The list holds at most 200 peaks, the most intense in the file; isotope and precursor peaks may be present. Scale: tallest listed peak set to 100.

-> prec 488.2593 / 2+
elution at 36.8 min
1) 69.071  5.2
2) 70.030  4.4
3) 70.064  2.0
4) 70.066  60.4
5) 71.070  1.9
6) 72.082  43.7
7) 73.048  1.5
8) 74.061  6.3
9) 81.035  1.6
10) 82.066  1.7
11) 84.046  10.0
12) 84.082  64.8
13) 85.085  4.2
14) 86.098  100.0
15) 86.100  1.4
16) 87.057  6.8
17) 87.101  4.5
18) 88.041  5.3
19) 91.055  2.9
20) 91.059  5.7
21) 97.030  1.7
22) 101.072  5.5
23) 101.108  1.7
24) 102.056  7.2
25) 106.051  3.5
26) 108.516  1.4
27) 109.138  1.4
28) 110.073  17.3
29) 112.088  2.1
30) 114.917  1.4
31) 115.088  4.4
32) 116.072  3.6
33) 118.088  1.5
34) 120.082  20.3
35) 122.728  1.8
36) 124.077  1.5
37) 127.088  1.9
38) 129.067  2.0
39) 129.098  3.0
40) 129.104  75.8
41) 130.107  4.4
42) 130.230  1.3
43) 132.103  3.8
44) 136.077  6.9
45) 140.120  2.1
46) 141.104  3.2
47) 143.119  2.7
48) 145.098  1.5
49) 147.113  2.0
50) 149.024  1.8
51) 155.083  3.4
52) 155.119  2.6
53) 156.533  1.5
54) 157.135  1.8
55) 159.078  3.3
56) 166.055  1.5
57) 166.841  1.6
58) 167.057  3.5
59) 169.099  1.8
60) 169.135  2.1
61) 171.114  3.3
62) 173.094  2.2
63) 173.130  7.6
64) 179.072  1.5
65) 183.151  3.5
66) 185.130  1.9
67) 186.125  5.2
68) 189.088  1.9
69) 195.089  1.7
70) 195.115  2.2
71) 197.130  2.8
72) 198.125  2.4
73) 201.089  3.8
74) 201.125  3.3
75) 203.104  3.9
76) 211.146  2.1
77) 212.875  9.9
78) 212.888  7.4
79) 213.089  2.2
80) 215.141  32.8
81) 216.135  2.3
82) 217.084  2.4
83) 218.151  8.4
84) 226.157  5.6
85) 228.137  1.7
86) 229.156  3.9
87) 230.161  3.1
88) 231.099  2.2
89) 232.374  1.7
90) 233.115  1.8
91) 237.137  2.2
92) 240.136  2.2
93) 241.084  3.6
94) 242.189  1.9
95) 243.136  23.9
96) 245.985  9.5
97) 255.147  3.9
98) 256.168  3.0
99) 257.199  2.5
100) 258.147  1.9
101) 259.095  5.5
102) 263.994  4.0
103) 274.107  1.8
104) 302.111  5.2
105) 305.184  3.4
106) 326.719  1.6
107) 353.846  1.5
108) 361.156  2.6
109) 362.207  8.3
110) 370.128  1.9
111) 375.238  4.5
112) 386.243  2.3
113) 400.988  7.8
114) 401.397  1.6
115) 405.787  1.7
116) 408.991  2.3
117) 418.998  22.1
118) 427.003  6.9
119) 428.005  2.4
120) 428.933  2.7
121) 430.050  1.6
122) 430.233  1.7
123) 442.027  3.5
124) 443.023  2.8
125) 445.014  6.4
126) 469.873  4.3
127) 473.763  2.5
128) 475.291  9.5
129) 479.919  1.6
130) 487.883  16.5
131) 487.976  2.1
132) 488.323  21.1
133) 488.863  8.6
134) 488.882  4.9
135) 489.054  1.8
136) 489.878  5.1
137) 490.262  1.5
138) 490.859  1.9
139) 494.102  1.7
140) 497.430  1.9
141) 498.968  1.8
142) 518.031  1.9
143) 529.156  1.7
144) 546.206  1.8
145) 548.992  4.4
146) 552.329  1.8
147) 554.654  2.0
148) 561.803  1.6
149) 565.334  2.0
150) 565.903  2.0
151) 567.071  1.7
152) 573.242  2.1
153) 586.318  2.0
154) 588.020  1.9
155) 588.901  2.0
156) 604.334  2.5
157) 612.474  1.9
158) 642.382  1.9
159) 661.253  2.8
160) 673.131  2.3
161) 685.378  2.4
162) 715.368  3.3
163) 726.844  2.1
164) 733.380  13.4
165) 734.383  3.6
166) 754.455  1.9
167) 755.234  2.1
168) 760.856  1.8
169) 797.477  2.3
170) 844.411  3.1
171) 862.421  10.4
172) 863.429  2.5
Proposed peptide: IEEELGSKA, 0.99
Elemental formula: C41H70N10O17 | Calculated monoisotopic mass: 974.4920 Da | Mass error: +12.3 ppm | Cleavages seen: 7 of 8 | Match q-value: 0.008 | Measured neutral mass: 974.504 Da
Labelled peaks:
mz,ion
84.046,imm E-H2O
84.082,imm K-NH3
85.085,imm K-NH3+i
86.098,imm L/I
87.101,imm L/I+i
101.108,imm K
102.056,imm E
173.094,y4-NH3²⁺
201.125,y2-NH3
215.141,a2
218.151,y2
240.136,int LGS-H2O
243.136,b2
258.147,int LGS
305.184,y3
362.207,y4
386.243,int LGSK
475.291,y5
586.318,y6-H2O
604.334,y6
715.368,y7-H2O
733.380,y7
734.383,y7+i
844.411,y8-H2O
862.421,y8
863.429,y8+i

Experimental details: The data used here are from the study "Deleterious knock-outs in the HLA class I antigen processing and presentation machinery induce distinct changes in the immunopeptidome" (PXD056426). The sample under study is from Homo sapiens. Conditions of this sample: strain: HAP1; material: cultured cells; extract: HLA class I immunopeptides (W6/32 immunoprecipitation). These are peptides measured without any protease digest. The fragmentation method was HCD, and the measurements were made on Q Exactive HF.